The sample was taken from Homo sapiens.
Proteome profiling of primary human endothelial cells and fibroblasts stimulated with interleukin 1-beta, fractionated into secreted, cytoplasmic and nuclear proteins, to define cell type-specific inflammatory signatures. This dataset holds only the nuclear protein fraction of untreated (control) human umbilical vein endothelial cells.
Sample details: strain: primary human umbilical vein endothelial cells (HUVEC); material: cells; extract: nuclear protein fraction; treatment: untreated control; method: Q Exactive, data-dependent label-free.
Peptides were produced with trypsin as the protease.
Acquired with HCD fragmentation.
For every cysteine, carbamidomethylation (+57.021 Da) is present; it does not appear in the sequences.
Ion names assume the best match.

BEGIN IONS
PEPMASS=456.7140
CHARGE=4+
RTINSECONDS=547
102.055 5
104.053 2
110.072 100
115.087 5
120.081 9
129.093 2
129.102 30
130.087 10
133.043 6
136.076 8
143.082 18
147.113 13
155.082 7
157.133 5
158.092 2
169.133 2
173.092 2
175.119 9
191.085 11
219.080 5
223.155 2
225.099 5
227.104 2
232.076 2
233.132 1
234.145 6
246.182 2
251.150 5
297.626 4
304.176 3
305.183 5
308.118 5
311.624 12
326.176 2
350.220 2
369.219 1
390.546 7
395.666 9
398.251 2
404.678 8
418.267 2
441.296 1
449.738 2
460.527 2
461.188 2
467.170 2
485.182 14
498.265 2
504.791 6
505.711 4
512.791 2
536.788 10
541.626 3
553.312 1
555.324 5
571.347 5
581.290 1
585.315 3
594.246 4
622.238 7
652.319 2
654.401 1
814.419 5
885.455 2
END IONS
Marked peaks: 102.055 -> imm(E), 104.053 -> imm(M), 110.072 -> imm(H), 129.102 -> y(1)-H2O, 130.087 -> y(1)-NH3, 133.043 -> imm(C(cam)), 147.113 -> y(1), 191.085 -> int SM-CO, 219.080 -> int SM, 223.155 -> int HL-CO, 225.099 -> b(2), 232.076 -> int AC, 234.145 -> y(2), 251.150 -> int HL, 305.183 -> y(3), 311.624 -> b(5)++, 350.220 -> int VHL, 395.666 -> b(7)-H2O++, 404.678 -> b(7)++, 418.267 -> y(4), 461.188 -> b(8)-H2O++, 467.170 -> b(4)-H2O, 485.182 -> b(4), 505.711 -> b(9)++, 555.324 -> y(5), 594.246 -> a(5), 622.238 -> b(5), 654.401 -> y(6), 814.419 -> y(7), 885.455 -> y(8)
Possible peptides:
1. HSMEHVSMACVHLASK (99%)
Theoretical neutral mass: 1822.8277 Da
Matched intensity: 68%
Bonds covered: 12 of 15
Organism: Homo sapiens
Stretches of unproven order: H1-S2, M3-E4, V6-S7